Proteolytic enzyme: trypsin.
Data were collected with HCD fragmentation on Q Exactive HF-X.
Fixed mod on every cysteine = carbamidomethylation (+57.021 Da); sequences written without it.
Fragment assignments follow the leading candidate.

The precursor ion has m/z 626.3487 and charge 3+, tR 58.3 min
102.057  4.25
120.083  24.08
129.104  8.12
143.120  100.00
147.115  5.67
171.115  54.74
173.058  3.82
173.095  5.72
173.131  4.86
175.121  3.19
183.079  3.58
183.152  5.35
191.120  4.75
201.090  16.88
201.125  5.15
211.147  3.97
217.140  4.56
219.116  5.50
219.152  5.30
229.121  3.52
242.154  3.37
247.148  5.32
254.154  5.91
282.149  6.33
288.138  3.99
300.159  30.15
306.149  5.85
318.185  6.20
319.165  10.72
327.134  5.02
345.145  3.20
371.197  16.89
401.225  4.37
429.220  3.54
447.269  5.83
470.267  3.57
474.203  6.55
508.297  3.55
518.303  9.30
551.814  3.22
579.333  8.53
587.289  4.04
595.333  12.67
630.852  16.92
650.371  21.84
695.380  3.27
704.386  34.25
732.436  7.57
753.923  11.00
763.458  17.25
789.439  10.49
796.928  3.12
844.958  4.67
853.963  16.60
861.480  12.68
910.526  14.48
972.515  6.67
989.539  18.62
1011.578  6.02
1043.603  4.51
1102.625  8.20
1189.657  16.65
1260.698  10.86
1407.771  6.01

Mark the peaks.
immonium E at 102.057 | immonium F at 120.083 | y1-18 at 129.104 | a2 at 143.120 | y1 at 147.115 | b2 at 171.115 | internal GD at 173.058 | internal EA-28 at 173.095 | internal SI-28 at 173.131 | internal EA-18 at 183.079 | internal FA-28 at 191.120 | internal EA at 201.090 | internal SI at 201.125 | internal FA at 219.116 | internal VF-28 at 219.152 | internal VE at 229.121 | internal IQ at 242.154 | internal VF at 247.148 | b3-18 at 282.149 | internal FAS-18 at 288.138 | b3 at 300.159 | internal FAS at 306.149 | internal AVF at 318.185 | y3 at 319.165 | b4 at 371.197 | b5 at 470.267 | y5 at 518.303 | y10(2+) at 551.814 | y11(2+) at 595.333 | y12(2+) at 630.852 | y13-18(2+) at 695.380 | y13(2+) at 704.386 | y7 at 732.436 | y14(2+) at 753.923 | y15(2+) at 789.439 | y16-18(2+) at 844.958 | y16(2+) at 853.963 | y8 at 861.480 | y9-17 at 972.515 | y9 at 989.539 | y10 at 1102.625 | y11 at 1189.657 | y12 at 1260.698 | y13 at 1407.771

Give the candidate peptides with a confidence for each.
- AVEAVFASIQETLAKGDK, probability 0.99

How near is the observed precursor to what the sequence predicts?
Computed m/z 626.3387, giving +16.0 ppm error.